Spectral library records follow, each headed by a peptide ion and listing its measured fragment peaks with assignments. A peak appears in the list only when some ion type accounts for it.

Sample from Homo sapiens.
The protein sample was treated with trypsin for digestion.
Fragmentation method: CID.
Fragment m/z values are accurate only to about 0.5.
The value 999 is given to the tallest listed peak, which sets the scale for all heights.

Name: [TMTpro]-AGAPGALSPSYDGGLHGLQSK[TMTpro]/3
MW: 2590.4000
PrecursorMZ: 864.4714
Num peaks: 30
376.2 169 b1+
433.3 195 b2+
451.3 355 y1+
487.3 245 y6++ or b3-NH3+
504.3 650 b3+
505.3 137 b3+ M+1
538.3 420 y2+
600.9 382 y9++
601.3 386 b4+
649.4 245 y3-NH3+ or y10-H2O++
666.4 364 y3+
729.3 223 b6+
779.4 205 y4+
832.4 578 y13++
836.5 999 y5+
837.4 621 y5+ M+1
842.4 565 b7+
878.9 204 b16++
907.4 255 b17++
911.5 175 b8-H2O+
929.5 579 b8+
930.6 407 b8+ M+1
932.5 149 y15++
973.6 406 y6+
1028.0 343 b19++
1044.6 273 y18++
1109.1 177 y20++
1200.6 169 y9+
1391.7 368 b12+
1392.7 297 b12+ M+1
Estimated confidence: firm

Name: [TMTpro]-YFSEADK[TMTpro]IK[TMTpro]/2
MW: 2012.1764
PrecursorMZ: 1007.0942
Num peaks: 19
440.2 183 a1+
451.4 791 y1+
452.4 171 y1+ M+1
468.3 434 b1+
564.5 235 y2+
615.3 233 b2+
702.2 188 b3+
831.4 336 b4+
902.5 213 b5+
996.7 921 y3+
998.6 999 precursor-H2O++
1017.4 659 b6+
1111.7 254 y4+
1112.7 193 y4+ M+1
1182.8 303 y5+
1398.8 202 y7+
1449.8 218 b7+
1545.9 291 y8+
1562.9 309 b8+
Estimated confidence: firm

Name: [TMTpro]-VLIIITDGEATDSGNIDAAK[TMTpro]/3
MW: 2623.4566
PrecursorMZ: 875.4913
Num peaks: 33
404.2 62 b1+
451.3 574 y1+
452.3 124 y1+ M+1
517.3 62 b2+
522.4 367 y2+
593.4 200 y3+
594.4 67 y3+ M+1
630.5 230 b3+
665.4 128 b10++
690.3 61 y4-H2O+
708.4 760 y4+
709.4 275 y4+ M+1
716.4 121 b11++
743.6 254 b4+
744.6 60 b4+ M+1
817.4 148 b13++
821.5 137 y5+
822.4 69 y5+ M+1
856.6 241 b5+
935.5 81 y6+
950.0 95 b16-H2O++
957.7 120 b6+
959.5 999 b16++
992.6 222 y7+
993.5 87 y7+ M+1
1072.7 64 b7+
1079.6 127 y8+
1088.0 278 b19++
1194.7 89 y9+
1258.8 145 b9+
1259.7 106 b9+ M+1
1295.6 58 y10+
1329.8 114 b10+
Estimated confidence: firm

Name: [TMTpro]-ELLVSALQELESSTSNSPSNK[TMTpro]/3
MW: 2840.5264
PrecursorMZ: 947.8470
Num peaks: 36
451.3 110 y1+
515.8 97 b7++
565.4 76 y2+
644.4 279 b9++
660.5 76 b3+
700.9 196 b10++
749.5 999 y4+
750.4 204 y4+ M+1
759.5 252 b4+
760.4 72 b4+ M+1
765.4 219 b11++
808.9 185 b12++
818.4 80 y5-H2O+ or a5+
836.5 371 y5+
837.5 82 y5+ M+1
843.4 98 b13-H2O++
846.4 68 b5+
894.0 182 b14-H2O++
917.5 80 b6+
932.4 69 y6-H2O+
937.3 681 b15-H2O++
1020.5 105 y7-NH3+
1030.6 197 b7+
1031.6 75 b7+ M+1
1037.5 184 y7+
1038.0 109 b17-H2O++
1047.0 899 b17++
1121.5 69 y8-NH3+
1138.6 115 y8+
1139.5 63 y8+ M+1
1158.6 172 b8+
1225.6 67 y9+
1287.7 85 b9+
1312.7 59 y10+
1400.8 98 b10+
1529.8 124 b11+
Estimated confidence: firm